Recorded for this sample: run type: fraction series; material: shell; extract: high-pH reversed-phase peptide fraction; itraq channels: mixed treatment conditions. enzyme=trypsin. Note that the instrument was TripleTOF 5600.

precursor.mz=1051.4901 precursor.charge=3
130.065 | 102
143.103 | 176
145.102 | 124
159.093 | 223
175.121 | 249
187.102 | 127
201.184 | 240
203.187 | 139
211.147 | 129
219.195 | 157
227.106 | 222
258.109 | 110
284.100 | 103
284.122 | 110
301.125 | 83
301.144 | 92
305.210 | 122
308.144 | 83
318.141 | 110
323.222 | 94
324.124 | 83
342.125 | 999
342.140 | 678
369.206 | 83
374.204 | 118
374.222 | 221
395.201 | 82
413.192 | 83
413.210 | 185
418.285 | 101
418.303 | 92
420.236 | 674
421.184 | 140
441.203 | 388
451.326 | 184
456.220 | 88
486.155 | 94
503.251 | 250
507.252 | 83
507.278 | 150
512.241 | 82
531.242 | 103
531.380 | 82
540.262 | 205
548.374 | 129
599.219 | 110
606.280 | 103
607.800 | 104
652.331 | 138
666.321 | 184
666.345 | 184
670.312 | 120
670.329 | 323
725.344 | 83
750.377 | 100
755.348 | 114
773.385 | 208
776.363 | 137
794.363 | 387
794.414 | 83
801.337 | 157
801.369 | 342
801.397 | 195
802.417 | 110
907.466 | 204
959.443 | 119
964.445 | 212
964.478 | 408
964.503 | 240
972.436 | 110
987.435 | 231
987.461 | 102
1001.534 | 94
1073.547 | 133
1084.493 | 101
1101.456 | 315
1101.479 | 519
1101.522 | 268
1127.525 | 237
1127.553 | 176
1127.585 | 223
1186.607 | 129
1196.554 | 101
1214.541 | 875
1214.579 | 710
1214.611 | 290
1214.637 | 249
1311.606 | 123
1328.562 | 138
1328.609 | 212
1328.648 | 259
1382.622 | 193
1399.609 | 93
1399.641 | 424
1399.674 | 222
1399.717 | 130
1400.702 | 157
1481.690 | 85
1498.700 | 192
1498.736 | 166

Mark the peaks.
mz,ion
175.12,y1 +R
374.22,y3 +QA
503.25,y4 +E
666.32,y5 +Y
907.47,y7 +LQ
964.48,y8 +G
1127.55,y9 +Y
607.80,y10^2 +S
1328.61,y11 +N
1399.67,y12 +A
1498.74,y13 +V
420.24,b1 +[iTRAQ8plex]-N[Deamidated]
507.28,b2 +S
670.33,b3 +Y
801.37,b4 +M
987.46,b5 +W
1101.48,b6 +N
1214.58,b7 +L
776.36,y6-H2O
1311.61,y11-NH3
1382.62,y12-NH3
1481.69,y13-NH3
652.33,b3-H2O
1084.49,b6-NH3
1196.55,b7-H2O
773.39,a4
159.09,imm W

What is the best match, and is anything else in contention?
[iTRAQ8plex]-N[Deamidated]SYMWNLPEDVVANSYGLQYEQAR (high)